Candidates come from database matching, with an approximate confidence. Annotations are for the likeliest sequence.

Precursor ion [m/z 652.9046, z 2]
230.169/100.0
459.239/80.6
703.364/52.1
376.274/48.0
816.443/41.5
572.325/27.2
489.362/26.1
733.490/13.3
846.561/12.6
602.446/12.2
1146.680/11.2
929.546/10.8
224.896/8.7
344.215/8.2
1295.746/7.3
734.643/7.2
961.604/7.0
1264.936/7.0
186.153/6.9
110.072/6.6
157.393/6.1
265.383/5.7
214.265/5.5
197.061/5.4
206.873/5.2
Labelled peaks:
m/z 376.274: y1 +K[TMT6plex]
m/z 489.362: y2 +I
m/z 602.446: y3 +L
m/z 733.490: y4 +M
m/z 846.561: y5 +I
m/z 961.604: y6 +D
m/z 344.215: b1 +[TMT6plex]-N
m/z 459.239: b2 +D
m/z 572.325: b3 +I
m/z 703.364: b4 +M
m/z 816.443: b5 +L
m/z 929.546: b6 +I
m/z 230.169: cleaved tag
Rank 1: [TMT6plex]-NDIMLIK[TMT6plex] (very high)
Modified residues: a TMT 6/10/11-plex tag on the N-terminus and a TMT 6/10/11-plex tag on K7; Theoretical neutral mass: 1303.7939 Da; Explained intensity: 84%; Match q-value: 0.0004; Termini: one end was not made by the enzyme; Order taken from the database: none

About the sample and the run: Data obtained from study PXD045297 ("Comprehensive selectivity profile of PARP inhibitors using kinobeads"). Sampled organism(s): Homo sapiens. Sample details: material: lysate mix of HEK293, K-562, HepG2 cells and placenta; method: kinobeads pull-down, TMT labelled. The peptides come from proteins digested with trypsin.